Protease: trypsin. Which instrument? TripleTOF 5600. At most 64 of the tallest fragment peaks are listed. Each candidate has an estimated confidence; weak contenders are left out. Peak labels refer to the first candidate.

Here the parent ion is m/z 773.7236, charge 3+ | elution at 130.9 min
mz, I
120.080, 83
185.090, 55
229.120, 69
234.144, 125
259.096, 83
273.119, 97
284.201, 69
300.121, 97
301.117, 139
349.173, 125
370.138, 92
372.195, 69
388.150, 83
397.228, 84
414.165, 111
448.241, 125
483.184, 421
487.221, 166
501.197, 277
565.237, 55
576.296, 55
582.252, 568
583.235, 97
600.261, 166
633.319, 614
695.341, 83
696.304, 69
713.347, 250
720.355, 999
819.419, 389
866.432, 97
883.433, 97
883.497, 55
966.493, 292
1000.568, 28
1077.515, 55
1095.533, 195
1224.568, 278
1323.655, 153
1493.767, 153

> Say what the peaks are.
234.144 -> y2 +SK | 349.173 -> y3 +D | 448.241 -> y4 +V | 576.296 -> y5 +Q | 633.319 -> y6 +G | 720.355 -> y7 +S | 819.419 -> y8 +V | 966.493 -> y9 +F | 1095.533 -> y10 +E | 1224.568 -> y11 +E | 1323.655 -> y12 +V | 1493.767 -> y14 +GL | 185.090 -> b2 +[+42.0106]-AA | 300.121 -> b3 +D | 414.165 -> b4 +N | 501.197 -> b5 +S | 600.261 -> b6 +V | 713.347 -> b7 +L | 1077.515 -> y10-H2O | 483.184 -> b5-H2O | 582.252 -> b6-H2O | 583.235 -> b6-NH3 | 695.341 -> b7-H2O | 866.432 -> b9-NH3 | 229.120 -> internal-VE | 273.119 -> internal-SGQ | 301.117 -> internal-ADN | 120.080 -> Imm-F

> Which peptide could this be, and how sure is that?
[+42.0106]-AADNSVLLGLVEEFVSGQVDSK (near certain)